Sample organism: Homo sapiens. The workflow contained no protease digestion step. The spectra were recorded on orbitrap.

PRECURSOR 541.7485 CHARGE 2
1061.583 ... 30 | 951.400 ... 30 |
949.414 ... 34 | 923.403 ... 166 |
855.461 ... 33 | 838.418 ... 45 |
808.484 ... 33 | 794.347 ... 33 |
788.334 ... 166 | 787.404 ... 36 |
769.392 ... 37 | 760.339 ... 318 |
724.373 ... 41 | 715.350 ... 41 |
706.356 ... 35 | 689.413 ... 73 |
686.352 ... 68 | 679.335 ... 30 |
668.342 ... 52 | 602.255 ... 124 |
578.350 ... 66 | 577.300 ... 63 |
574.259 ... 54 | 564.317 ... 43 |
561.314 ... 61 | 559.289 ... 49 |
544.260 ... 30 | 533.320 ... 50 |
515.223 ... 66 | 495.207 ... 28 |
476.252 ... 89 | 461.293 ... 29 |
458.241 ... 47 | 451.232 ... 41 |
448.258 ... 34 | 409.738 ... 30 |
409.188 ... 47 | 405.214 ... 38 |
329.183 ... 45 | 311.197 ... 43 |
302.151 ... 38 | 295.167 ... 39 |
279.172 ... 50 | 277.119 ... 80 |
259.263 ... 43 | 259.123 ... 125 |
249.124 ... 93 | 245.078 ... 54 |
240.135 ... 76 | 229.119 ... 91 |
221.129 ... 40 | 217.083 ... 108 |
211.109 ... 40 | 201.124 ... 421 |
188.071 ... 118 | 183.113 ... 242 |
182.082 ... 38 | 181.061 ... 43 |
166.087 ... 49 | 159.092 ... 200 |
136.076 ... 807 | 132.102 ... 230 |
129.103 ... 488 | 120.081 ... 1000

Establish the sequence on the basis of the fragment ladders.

Given a precursor m/z of 541.7485 and a charge of 2+, the neutral mass equals 1081.482 Da.

y ladder from the C-terminus, baseline water + proton = 19.018:
y1 132.102: +113.084 = L/I
y2 295.167: +163.065 = Y
y ion 724.373: +429.206 = an unresolved gap
y ion 838.418: +114.045 = N
Remaining mass between the last y ion and MH+: 244.07 = a mass that would fit D + E, or M(+15.99) + P

b series, read from the N-terminus, starting from a proton (1.007):
b2 245.078: +244.071 = a mass that would fit D + E, or M(+15.99) + P
b4 515.223: +270.145 = a mass that would fit N + R
b5 602.255: +87.032 = S
b6 788.334: +186.079 = W
b7 951.400: +163.066 = Y
Gap from the last b ion to MH+ - H2O: 113.08 = L/I

Joining the ladders at b 515.223 and y 724.373: 156.10 = R

Sequence with mass gaps: (244.071 Da)NRSWYL. Any L could be I.

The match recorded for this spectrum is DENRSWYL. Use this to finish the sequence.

DE weighs 244.070, for the gap of 244.071.
Calculated mass 1081.483 Da; observed 1081.482 Da.

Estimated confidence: almost certain, 99%
Identified fragments: y1 at 132.102; imm. Y at 136.076; imm. W at 159.092; a2 at 217.083; b2 at 245.078; y2 at 295.167; b4 at 515.223; a5 at 574.259; b5 at 602.255; y5 at 724.373; a6 at 760.339; b6 at 788.334; y6 at 838.418; a7 at 923.403; b7 at 951.400